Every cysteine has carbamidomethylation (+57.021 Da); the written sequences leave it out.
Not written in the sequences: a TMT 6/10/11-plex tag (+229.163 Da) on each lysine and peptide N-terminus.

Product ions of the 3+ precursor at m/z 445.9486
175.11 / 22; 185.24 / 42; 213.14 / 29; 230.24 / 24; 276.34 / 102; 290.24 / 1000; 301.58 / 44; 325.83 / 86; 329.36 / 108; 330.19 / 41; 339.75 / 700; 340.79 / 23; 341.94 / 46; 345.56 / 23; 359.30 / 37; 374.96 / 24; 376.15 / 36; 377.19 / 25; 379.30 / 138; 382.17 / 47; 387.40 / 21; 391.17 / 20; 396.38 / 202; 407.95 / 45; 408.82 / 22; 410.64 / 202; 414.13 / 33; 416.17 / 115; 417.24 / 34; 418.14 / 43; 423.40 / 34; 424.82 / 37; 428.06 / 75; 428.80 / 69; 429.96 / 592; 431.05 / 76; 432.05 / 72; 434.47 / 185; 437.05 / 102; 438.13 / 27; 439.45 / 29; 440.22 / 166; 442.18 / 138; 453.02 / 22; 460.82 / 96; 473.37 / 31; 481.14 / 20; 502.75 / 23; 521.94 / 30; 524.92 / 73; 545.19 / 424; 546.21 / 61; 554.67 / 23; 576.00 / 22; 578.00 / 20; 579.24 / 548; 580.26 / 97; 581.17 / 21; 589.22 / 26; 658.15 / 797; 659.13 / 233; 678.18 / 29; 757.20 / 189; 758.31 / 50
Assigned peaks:
- 290.24: b3^2
- 339.75: b4^2
- 379.30: y6^2
- 396.38: b5^2
- 416.17: y3
- 417.24: y3 13C
- 440.22: p-18^3
- 442.18: b2
- 460.82: b6^2
- 545.19: y4
- 546.21: y4 13C
- 579.24: b3
- 580.26: b3 13C
- 658.15: y5
- 659.13: y5 13C
- 757.20: y6
- 758.31: y6 13C
Assignment: VLHVLEQIR [near certain, 99%]
Mods: only the fixed ones | Molecular formula: C58[13C]4H107N16[15N]O15 | Monoisotopic mass: 1334.8237 Da | Error: +0.2 ppm | Explained intensity: 64% | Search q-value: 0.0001 | Source protein: Adenomatous polyposis coli protein 2 (Apc2, Q9Z1K7) | Position in protein: 369-377

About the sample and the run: The sample was sourced from Mus musculus. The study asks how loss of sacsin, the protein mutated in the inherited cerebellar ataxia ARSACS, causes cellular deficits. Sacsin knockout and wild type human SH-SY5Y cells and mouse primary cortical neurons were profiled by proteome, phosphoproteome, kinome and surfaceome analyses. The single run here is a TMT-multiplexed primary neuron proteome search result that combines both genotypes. Digested with trypsin. Peptide fragmentation: CID. Fragment m/z values are accurate only to about 0.5.